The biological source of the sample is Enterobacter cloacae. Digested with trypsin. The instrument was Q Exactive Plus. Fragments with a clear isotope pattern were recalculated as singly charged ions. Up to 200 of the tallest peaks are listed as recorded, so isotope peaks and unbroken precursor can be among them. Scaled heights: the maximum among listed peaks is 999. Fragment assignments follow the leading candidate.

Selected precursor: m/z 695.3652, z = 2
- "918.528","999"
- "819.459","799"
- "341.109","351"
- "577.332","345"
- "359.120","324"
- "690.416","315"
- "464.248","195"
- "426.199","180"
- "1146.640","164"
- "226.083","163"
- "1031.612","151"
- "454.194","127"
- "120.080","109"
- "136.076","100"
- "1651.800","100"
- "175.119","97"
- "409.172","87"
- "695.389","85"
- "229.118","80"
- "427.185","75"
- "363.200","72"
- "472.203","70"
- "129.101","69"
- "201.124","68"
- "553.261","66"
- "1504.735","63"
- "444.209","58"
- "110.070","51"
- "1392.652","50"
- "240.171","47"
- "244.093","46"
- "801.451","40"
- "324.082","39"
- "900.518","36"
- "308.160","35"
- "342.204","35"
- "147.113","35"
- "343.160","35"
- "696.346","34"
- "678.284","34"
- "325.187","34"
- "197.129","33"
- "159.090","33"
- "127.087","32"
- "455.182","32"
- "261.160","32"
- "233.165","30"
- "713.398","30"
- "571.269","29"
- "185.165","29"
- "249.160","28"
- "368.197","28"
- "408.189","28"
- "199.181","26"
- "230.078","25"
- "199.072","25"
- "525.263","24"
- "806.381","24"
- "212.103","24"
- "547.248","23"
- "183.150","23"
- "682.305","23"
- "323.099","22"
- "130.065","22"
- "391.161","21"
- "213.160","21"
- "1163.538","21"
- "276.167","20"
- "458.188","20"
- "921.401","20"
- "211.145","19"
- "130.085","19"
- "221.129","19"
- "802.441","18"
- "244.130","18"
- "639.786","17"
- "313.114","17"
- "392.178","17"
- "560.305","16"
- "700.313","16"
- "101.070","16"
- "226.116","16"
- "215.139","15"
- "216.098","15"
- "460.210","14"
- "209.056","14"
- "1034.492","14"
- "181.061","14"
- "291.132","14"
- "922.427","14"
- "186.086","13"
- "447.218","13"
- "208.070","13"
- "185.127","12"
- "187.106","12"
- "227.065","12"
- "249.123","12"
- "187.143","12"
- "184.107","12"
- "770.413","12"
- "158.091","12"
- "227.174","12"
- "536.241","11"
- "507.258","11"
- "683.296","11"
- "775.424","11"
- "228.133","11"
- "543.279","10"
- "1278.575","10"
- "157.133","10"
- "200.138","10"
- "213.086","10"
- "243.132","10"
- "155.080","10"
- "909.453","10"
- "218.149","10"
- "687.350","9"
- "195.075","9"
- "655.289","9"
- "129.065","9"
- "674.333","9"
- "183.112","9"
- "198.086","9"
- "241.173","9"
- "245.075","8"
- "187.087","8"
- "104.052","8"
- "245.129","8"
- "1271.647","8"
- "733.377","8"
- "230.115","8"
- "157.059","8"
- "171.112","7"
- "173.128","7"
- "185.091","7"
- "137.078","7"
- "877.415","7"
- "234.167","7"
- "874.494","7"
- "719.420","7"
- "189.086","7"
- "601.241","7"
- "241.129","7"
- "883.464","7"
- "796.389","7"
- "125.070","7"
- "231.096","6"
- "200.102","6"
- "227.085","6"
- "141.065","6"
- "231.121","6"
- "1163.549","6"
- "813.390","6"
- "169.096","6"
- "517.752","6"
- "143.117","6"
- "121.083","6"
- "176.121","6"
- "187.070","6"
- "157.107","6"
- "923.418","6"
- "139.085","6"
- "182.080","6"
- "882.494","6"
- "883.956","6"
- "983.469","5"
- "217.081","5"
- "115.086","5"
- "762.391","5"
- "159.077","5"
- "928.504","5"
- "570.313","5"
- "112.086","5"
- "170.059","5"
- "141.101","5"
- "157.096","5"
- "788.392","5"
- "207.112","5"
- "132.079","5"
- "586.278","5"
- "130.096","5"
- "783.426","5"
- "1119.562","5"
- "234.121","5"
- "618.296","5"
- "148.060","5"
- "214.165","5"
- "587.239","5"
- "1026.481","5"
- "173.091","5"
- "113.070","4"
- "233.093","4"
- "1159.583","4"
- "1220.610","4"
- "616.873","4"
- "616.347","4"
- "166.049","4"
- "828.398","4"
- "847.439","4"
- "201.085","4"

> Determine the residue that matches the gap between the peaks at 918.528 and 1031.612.
The gap amounts to 113.084; the matching residue is leucine or isoleucine (L/I) at residue mass 113.084.

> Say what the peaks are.
112.086: R-NH3 immonium, 157.107: y1-H2O, 158.091: y1-NH3, 175.119: y1, 176.121: y1 M+1, 185.165: internal-IV-CO, 187.143: internal-LT-CO, 189.086: internal-TS, 197.129: internal-LT-H2O, 199.181: internal-IL-CO, 201.124: internal-DI-CO, 213.160: internal-IV, 214.165: internal-IV M+1, 215.139: internal-LT, 216.098: a2, 226.083: b2-H2O, 227.065: b2-NH3, 227.085: b2-H2O M+1, 227.174: internal-IL, 229.118: internal-DI, 230.078: internal-ND, 243.132: internal-EI, 244.093: b2, 276.167: y2, 341.109: b3-H2O, 342.204: internal-IVE, 343.160: internal-NDI, 359.120: b3, 363.200: y3, 444.209: a4, 447.218: y4-NH3, 454.194: b4-H2O, 455.182: b4-NH3, 464.248: y4, 472.203: b4, 543.279: a5, 553.261: b5-H2O, 560.305: y5-NH3, 571.269: b5, 577.332: y5, 682.305: b6-H2O, 683.296: b6-NH3, 690.416: y6, 700.313: b6, 801.451: y7-H2O, 819.459: y7, 900.518: y8-H2O, 909.453: b8-NH3, 918.528: y8, 1031.612: y9, 1146.640: y10

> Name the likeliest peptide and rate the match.
ENDIVEILTSTR (0.99)

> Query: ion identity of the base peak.
The ion observed at m/z 918.528 is y8. It represents the last 8 residues (VEILTSTR), charge 1+.

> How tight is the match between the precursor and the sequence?
That is an error of +0.8 ppm, since the calculated m/z is 695.3646.

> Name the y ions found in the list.
y1, y2, y3, y4, y5, y6, y7, y8, y9 and y10.

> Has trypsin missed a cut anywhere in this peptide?
None.